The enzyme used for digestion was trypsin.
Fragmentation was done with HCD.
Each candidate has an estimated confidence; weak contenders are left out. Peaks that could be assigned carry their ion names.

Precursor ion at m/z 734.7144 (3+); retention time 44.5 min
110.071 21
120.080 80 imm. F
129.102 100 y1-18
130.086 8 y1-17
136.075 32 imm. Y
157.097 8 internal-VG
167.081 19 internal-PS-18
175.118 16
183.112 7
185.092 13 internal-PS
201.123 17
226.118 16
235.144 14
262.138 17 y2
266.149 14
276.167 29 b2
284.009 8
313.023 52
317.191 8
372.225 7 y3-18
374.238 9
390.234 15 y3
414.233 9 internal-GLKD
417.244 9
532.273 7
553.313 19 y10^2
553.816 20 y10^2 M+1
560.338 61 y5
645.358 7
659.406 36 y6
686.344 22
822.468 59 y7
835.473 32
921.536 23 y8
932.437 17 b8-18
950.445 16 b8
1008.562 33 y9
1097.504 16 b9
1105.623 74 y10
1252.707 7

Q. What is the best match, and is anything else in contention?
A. FKN(+0.98)TEDITFPSVYVGLKDK
Estimated confidence: secure
Runners-up: none found

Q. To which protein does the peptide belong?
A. Tripartite motif-containing protein 16 (TRIM16, O95361), residues 288 to 306.

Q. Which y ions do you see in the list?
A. y2, y3, y5, y6, y7, y8, y9 and y10.

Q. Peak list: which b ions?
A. b2, b8 and b9.